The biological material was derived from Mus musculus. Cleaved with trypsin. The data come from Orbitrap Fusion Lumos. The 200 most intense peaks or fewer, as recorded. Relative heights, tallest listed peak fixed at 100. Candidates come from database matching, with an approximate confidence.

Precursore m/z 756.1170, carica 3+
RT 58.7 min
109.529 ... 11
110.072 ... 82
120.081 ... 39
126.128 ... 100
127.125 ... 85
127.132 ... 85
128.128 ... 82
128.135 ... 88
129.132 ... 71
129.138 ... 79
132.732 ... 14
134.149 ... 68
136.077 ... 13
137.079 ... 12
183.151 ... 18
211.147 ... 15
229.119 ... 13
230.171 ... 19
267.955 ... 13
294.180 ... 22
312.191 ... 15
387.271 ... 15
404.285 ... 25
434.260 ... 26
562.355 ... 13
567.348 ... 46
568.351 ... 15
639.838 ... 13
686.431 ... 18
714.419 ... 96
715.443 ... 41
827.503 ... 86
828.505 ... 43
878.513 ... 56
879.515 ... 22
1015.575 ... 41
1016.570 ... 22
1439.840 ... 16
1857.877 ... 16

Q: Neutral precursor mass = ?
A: M = (m/z − 1.00728) × 3 = 2265.329 Da.

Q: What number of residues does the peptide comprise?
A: 16 residues in total.

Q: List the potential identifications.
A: {"[+304.2071]-VYFLPITLHYVTQVIR": "confident, 99%"}

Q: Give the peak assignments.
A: 387.271 (y3); 715.443 (y6); 878.513 (y7); 1015.575 (y8); 1439.840 (y12); 404.285 (b1); 567.348 (b2); 714.419 (b3); 827.503 (b4); 686.431 (a3); 294.180 (PIT-H2O internal); 312.191 (PIT internal); 110.072 (imm. H); 120.081 (imm. F); 136.077 (imm. Y); 126.128 (tag reporter); 127.125 (tag reporter); 127.132 (tag reporter); 128.128 (tag reporter); 128.135 (tag reporter); 129.132 (tag reporter); 129.138 (tag reporter); 134.149 (tag reporter); 568.351 (b2 13C); 828.505 (b4 13C); 879.515 (y7 13C); 1016.570 (y8 13C)

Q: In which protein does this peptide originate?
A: Multifunctional protein CAD (Cad, B2RQC6), residues 450 to 465.

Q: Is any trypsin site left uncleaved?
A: There are none.

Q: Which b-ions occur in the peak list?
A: b1, b2, b3 and b4.